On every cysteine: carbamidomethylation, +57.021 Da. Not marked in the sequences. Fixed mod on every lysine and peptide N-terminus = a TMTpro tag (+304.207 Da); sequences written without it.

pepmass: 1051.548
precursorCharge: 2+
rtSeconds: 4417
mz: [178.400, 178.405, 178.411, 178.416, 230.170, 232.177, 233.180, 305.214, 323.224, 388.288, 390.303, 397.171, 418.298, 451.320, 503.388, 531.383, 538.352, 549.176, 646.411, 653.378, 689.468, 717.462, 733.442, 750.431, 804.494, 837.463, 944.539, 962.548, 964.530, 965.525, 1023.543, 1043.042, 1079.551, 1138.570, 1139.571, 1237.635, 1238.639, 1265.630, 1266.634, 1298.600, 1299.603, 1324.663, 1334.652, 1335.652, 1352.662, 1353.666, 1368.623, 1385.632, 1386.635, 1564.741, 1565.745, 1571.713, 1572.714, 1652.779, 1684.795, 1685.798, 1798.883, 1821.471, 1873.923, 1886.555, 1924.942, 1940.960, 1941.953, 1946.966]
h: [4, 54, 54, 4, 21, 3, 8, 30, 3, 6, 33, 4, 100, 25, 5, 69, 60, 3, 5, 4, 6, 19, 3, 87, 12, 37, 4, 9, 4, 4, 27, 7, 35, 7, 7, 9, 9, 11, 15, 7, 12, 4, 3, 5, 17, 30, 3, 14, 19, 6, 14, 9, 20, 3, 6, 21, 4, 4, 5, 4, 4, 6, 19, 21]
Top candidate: IIWSCDWSPDSK (confidence 99%)
Mods: only the fixed ones | Chemical formula: C83[13C]14H146N18[15N]4O27S | Calculated mass: 2101.0800 Da | Backbone bonds with an ion: 11 of 11 | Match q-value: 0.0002 | Source protein: Elongator complex protein 2 (ELP2, Q6IA86) | Organism: Homo sapiens | Measured neutral mass: 2101.081 Da
Matched peaks: 305.21 intact tag | 390.30 a1 | 418.30 b1 | 451.32 y1 | 503.39 a2 | 531.38 b2 | 538.35 y2 | 549.18 int(WSCD) | 653.38 y3 | 689.47 a3 | 717.46 b3 | 750.43 y4 | 804.49 b4 | 837.46 y5 | 964.53 b5 | 965.53 b5 iso1 | 1023.54 y6 | 1043.04 parent-NH3++ | 1079.55 b6 | 1138.57 y7 | 1139.57 y7 iso1 | 1237.64 a7 | 1238.64 a7 iso1 | 1265.63 b7 | 1266.63 b7 iso1 | 1298.60 y8 | 1324.66 a8 | 1334.65 b8-H2O | 1352.66 b8 | 1385.63 y9 | 1386.64 y9 iso1 | 1564.74 b10 | 1571.71 y10 | 1684.80 y11

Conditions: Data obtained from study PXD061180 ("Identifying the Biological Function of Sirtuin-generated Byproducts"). The sample material stems from Homo sapiens. Sample details: strain: HCT116; material: cell lysate; extract: soluble fraction after 48-58 °C heat gradient; multiplexed treatments: water control, O-acetyl-ADP-ribose, ADP-ribose, nicotinamide, NAD, AMP (1 mM each). Proteolysis: trypsin. The instrument was Orbitrap Fusion Lumos, and the fragmentation method was HCD.